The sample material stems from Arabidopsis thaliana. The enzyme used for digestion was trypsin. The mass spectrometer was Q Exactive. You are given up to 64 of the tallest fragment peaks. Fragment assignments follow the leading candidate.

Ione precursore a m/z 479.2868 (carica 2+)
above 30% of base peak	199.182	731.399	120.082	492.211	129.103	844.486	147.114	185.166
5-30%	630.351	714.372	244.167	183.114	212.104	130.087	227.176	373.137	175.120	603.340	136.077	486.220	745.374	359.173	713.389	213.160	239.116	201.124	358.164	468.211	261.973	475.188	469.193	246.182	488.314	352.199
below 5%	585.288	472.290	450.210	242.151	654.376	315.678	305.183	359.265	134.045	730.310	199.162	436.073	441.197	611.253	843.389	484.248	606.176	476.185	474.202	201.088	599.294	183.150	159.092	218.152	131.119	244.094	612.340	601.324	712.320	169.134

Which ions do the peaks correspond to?
147.114 = y1 +K; 246.182 = y2 +V; 359.265 = y3 +I; 488.314 = y4 +E; 603.340 = y5 +D; 731.399 = y6 +Q; 844.486 = y7 +L; 227.176 = b2 +IL; 599.294 = b5 +QDE; 129.103 = y1-H2O; 130.087 = y1-NH3; 713.389 = y6-H2O; 714.372 = y6-NH3; 199.182 = a2; 358.164 = internal-DEI; 373.137 = internal-QDE; 486.220 = internal-LQDE

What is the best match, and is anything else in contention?
ILQDEIVK [confident]

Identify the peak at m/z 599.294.
m/z 599.294: b5, the first 5 residues (ILQDE), charge 1+.

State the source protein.
Cathepsin B-like protease 3 (CATHB3, Q94K85), residues 42 to 49; it is shared, with other genes numbering 3.